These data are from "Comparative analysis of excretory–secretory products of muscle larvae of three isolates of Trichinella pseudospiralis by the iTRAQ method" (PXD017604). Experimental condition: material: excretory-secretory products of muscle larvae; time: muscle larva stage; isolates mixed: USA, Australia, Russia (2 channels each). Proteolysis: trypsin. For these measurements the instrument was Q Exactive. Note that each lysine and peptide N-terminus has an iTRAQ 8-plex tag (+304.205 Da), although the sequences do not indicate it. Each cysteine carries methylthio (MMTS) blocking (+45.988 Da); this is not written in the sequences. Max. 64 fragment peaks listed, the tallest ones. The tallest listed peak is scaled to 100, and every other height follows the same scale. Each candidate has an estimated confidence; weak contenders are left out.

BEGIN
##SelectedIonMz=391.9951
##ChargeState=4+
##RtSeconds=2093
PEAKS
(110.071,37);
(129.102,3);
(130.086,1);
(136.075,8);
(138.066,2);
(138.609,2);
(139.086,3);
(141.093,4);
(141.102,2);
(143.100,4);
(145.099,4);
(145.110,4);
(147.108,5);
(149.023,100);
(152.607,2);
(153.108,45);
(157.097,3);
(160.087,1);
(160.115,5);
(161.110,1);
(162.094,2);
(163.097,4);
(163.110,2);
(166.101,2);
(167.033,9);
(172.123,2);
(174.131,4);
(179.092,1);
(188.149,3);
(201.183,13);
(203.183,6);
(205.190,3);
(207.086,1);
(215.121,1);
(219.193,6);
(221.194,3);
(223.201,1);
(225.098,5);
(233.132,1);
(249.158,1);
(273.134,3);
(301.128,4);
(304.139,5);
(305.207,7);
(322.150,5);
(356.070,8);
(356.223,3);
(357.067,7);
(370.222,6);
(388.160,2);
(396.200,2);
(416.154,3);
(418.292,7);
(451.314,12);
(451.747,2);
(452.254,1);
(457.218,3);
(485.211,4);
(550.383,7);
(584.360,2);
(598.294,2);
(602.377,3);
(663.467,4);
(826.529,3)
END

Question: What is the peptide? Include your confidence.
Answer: IPSHYIVK 99%

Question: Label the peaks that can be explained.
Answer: Imm-H 110.071, Imm-Y 136.075, internal PSH-H2O 304.139, internal PSH 322.150, b4++ 370.222, internal SHY 388.160, b1 418.292, y1 451.314, internal PSHY 485.211, y2 550.383, b3-H2O 584.360, internal PSHYI 598.294, b3 602.377, y3 663.467, y4 826.529

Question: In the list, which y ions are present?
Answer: y1, y2, y3 and y4.

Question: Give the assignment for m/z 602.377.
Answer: Ion: b3. m/z: 602.377. Corresponds to the first 3 residues (IPS), charge 1+.

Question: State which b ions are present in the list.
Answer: b1, b3 and b4.